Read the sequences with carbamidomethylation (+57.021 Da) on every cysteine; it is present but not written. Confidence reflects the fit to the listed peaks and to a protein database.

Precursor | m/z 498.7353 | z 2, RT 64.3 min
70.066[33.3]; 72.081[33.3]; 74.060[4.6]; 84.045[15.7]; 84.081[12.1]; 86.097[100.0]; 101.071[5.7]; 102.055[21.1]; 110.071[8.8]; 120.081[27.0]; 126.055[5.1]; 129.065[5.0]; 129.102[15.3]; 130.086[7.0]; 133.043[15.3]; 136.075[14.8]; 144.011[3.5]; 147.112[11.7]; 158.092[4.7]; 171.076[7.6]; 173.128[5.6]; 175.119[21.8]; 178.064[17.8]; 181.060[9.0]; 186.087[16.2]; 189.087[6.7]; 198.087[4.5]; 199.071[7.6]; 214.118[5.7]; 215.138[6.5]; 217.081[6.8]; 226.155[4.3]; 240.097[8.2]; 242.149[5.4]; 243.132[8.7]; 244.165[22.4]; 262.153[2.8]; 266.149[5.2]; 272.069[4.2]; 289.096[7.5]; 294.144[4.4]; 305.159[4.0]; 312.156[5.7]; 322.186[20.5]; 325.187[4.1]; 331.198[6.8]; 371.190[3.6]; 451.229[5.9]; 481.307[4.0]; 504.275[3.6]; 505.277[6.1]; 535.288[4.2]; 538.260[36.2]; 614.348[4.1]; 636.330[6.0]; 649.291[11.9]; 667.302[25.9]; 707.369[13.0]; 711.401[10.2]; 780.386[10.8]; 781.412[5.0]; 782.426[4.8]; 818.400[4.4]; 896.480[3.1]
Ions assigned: 84.045 (imm. E-H2O), 86.097 (imm. L/I), 102.055 (a1), 120.081 (imm. F), 158.092 (y1-NH3), 175.119 (y1), 189.087 (a2), 199.071 (b2-H2O), 215.138 (LE-CO internal), 217.081 (b2), 243.132 (LE internal), 305.159 (y2-NH3), 312.156 (b3-H2O), 322.186 (y2), 451.229 (y3), 538.260 (y4), 649.291 (y5-H2O), 667.302 (y5), 780.386 (y6)
Leading candidate: ESLESEFR (confident, 99%)
Calculated monoisotopic mass: 995.4560 Da; Share of listed intensity explained: 47%; Backbone bonds with an ion: 6 of 7

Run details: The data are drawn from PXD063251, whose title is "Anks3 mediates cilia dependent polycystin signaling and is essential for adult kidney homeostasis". The sample was prepared from Mus musculus. Sample details: strain: Pkd1 flox/flox; Pax8rtTA; TetOCre; material: primary kidney cell culture; extract: anti-Anks3 immunoprecipitate, 75 kDa gel band. Digestion protease: trypsin. Source instrument: Q Exactive Plus.